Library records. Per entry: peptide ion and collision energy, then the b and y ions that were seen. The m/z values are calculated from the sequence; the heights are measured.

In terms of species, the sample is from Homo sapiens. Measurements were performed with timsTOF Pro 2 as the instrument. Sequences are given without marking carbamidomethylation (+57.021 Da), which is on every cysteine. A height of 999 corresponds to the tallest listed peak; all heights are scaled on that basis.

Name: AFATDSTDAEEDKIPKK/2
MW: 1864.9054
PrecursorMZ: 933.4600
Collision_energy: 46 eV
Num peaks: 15
372.2605 893 y3+
391.1976 540 b4+
485.3446 999 y4+
506.2245 423 b5+
613.4396 658 y5+
694.3043 764 b7+
857.5091 388 y7+
986.5517 529 y8+
1057.5887 611 y9+
1138.4535 423 b11+
1172.6157 482 y10+
1273.6635 740 y11+
1475.7224 376 y13+
1494.6594 376 b14+
1576.7700 106 y14+

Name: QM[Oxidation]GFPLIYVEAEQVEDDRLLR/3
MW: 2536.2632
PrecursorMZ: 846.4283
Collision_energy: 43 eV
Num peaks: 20
288.2030 583 y2+
336.7112 462 y5++
480.1911 265 b4+
557.3882 863 y4+
636.8307 666 y10++
672.3493 515 y11++
672.4152 689 y5+
690.3279 575 b6+
736.8706 522 y12++
786.4048 659 y13++
787.4421 424 y6+
803.4120 462 b7+
867.9365 757 y14++
924.4785 628 y15++
981.0206 999 y16++
1029.5470 870 y17++
1065.5438 462 b9+
1103.0812 643 y18++
1131.5919 515 y19++
1205.1096 522 y20++

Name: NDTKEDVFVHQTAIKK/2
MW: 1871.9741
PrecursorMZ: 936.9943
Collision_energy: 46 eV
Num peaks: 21
275.2078 999 y2+
331.1248 761 b3+
388.2918 622 y3+
459.2198 631 b4+
459.3289 508 y4+
560.3766 720 y5+
588.2624 369 b5+
688.4352 279 y6+
703.2893 704 b6+
802.3577 221 b7+
825.4941 254 y7+
924.5625 491 y8+
949.4261 647 b8+
1048.4945 426 b9+
1071.6310 410 y9+
1170.6993 442 y10+
1285.7263 254 y11+
1313.6121 98 b11+
1414.7689 279 y12+
1485.6969 336 b13+
1598.7809 156 b14+

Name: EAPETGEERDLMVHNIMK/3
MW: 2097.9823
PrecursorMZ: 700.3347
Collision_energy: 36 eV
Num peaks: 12
391.2374 640 y3+
493.2697 372 y8++
642.3392 856 y5+
693.3550 359 y11++
741.4076 542 y6+
786.3871 346 y13++
836.9109 477 y14++
901.4322 999 y15++
949.9586 712 y16++
985.4772 973 y17++
985.5322 418 y8+
1100.5591 353 y9+

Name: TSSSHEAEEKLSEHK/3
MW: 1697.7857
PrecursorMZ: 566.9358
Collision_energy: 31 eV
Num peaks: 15
284.1717 703 y2+
500.2463 424 y4+
500.2589 959 y8++
613.3304 583 y5+
629.2526 431 b6+
700.2897 512 b7+
708.3179 999 b13++
741.4254 360 y6+
755.8602 655 y13++
799.3763 599 y14++
829.3323 360 b8+
958.3748 200 b9+
999.5106 823 y8+
1070.5476 496 y9+
1199.5902 631 y10+

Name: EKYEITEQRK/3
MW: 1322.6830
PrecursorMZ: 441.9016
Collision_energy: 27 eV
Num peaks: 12
331.1850 941 y5++
421.2082 641 b3+
431.2725 475 y3+
452.2484 999 y7++
533.7800 774 y8++
550.2507 433 b4+
560.3151 341 y4+
661.3628 708 y5+
663.3348 383 b5+
774.4468 408 y6+
893.4251 75 b7+
903.4894 375 y7+

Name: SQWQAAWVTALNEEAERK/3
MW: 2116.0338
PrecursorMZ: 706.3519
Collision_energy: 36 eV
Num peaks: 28
216.0979 546 b2+
303.2139 259 y2+
402.1772 446 b3+
432.2565 532 y3+
494.7565 546 y8++
503.2936 374 y4+
530.2358 388 b4+
530.2751 367 y9++
580.7990 855 y10++
601.2729 633 b5+
630.3331 575 y11++
632.3362 352 y5+
672.3100 453 b6+
723.3728 467 y12++
758.8914 525 y13++
761.3788 560 y6+
794.4099 999 y14++
858.3893 424 b7+
858.4392 848 y15++
875.4218 481 y7+
951.4789 618 y16++
957.4577 424 b8+
988.5058 489 y8+
1059.5430 359 y9+
1160.5906 639 y10+
1259.6591 338 y11+
1445.7383 510 y12+
1587.8125 367 y14+

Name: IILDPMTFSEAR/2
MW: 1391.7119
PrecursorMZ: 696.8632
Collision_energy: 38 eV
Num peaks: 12
227.1754 200 b2+
340.2595 182 b3+
455.2864 216 b4+
462.2307 429 y4+
609.2991 136 y5+
683.3796 89 b6+
710.3468 166 y6+
841.3873 123 y7+
938.4400 999 y8+
1053.4669 268 y9+
1166.5510 370 y10+
1279.6351 120 y11+

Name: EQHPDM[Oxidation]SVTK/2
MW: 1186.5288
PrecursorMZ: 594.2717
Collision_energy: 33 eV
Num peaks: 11
248.1605 164 y2+
395.1674 788 b3+
434.2609 367 y4+
581.2963 351 y5+
607.2471 484 b5+
696.3232 375 y6+
754.2825 328 b6+
793.3760 999 y7+
930.4349 484 y8+
940.3829 819 b8+
1041.4305 414 b9+

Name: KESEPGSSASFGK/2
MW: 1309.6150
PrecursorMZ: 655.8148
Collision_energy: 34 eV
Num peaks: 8
351.2027 999 y3+
474.2195 519 b4+
740.3574 645 y8+
837.4101 582 y9+
1053.4847 506 y11+
1107.4952 999 b11+
1164.5167 139 b12+
1182.5273 430 y12+